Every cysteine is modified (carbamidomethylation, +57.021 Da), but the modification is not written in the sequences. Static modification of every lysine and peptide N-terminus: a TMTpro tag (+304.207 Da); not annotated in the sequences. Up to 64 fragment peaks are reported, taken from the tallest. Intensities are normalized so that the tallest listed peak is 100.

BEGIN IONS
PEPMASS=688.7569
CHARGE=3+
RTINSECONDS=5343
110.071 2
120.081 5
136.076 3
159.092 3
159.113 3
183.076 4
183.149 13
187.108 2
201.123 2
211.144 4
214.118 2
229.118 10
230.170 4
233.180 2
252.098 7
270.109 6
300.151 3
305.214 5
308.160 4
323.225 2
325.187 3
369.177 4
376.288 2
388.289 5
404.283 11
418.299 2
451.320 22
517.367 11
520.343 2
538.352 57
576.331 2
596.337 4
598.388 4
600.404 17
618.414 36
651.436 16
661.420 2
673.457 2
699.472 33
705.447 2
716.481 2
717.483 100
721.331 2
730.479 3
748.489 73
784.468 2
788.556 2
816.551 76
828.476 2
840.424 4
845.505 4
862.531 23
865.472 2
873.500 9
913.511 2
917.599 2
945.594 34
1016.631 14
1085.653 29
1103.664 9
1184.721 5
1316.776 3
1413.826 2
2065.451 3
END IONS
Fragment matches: 717.483 = b4 | 816.551 = b5 | 748.489 = y4 | 538.352 = y2 | 618.414 = b3 | 945.594 = b6 | 699.472 = b4-H2O | 1085.653 = b8-H2O | 862.531 = y5 | 451.320 = y1 | 600.404 = b3-H2O | 651.436 = y3 | 1016.631 = b7 | 183.149 = int(PI-CO) | 404.283 = b1 | 517.367 = b2 | 229.118 = int(VE) | 1103.664 = b8 | 1184.721 = b9-H2O | 305.214 = cleaved tag | 845.505 = y5-NH3 | 211.144 = int(PI) | 730.479 = y4-H2O | 325.187 = int(NPI) | 159.113 = int(SV-CO) | 1316.776 = b10 | 201.123 = int(TV) | 187.108 = int(SV) | 376.288 = a1 | 214.118 = int(VN) | 520.343 = y2-H2O | 917.599 = a6 | 788.556 = a5 | 1413.826 = b11
Ranking: {"VLTVVEASVNPISK": "almost certain, 99%"}
Cleavages seen: 13 of 13
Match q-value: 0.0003
Protein: Erbin (Erbin, A0A8I6AE43)
Location: 116-129
Organism: Rattus norvegicus
Measured neutral mass: 2063.249 Da
Order taken from the database: none

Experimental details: Species: Rattus norvegicus. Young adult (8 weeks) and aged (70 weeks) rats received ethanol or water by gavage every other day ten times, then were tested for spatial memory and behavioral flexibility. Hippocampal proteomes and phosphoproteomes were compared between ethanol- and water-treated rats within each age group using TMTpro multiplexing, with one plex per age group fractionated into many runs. Digestion of the proteins employed trypsin. Data were collected on Q Exactive HF.